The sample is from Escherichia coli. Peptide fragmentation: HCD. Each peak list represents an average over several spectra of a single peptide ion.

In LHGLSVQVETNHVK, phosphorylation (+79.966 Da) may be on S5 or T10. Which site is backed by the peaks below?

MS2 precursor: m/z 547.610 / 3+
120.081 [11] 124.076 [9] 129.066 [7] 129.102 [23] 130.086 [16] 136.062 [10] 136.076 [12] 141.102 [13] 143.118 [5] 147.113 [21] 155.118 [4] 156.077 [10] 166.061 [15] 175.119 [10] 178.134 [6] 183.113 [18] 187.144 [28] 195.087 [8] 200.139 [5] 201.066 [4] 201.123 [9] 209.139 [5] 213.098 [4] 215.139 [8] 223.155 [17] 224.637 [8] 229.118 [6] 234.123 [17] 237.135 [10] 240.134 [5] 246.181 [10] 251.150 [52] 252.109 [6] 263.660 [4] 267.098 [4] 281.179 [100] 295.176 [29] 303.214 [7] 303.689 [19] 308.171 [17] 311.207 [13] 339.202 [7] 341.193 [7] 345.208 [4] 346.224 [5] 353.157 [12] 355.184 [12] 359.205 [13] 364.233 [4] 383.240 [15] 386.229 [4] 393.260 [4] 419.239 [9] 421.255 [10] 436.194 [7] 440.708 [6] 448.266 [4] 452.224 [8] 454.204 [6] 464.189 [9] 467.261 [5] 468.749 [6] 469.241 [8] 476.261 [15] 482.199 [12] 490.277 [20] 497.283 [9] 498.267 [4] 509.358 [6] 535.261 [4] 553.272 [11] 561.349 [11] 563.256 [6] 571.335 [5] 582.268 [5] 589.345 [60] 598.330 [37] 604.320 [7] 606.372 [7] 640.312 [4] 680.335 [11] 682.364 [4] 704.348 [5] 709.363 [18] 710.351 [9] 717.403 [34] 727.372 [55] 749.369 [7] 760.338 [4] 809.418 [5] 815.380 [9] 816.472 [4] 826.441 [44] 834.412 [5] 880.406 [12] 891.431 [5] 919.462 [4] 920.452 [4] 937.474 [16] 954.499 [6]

Checked against y5+ at 598.330, y6+ at 727.372 and y7+ at 826.441: S5 fits, no fit for T10. The position is S5, as in LHGLS(+79.97)VQVETNHVK.

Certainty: 99%
Explained peaks:
  129.102 y1-H2O+
  130.086 y1-NH3+
  147.113 y1+
  195.087 internal HG
  201.123 internal VE-CO
  209.139 internal HV-CO
  223.155 a2+
  229.118 internal VE
  237.135 internal HV
  246.181 y2+
  251.150 b2+
  252.109 internal NH
  295.176 b6-H3PO4++
  308.171 b3+
  353.157 internal TNH
  355.184 y6-H2O++
  359.205 b7-H3PO4++
  383.240 y3+
  393.260 a4+
  421.255 b4+
  452.224 internal TNHV
  468.749 y8-H2O++
  469.241 y8-NH3++
  482.199 internal ETNH
  490.277 b5-H3PO4+
  497.283 y4+
  589.345 b6-H3PO4+
  598.330 y5+
  709.363 y6-H2O+
  710.351 y6-NH3+
  717.403 b7-H3PO4+
  727.372 y6+
  809.418 y7-NH3+
  815.380 b7+
  816.472 b8-H3PO4+
  826.441 y7+
  937.474 y8-NH3+
  954.499 y8+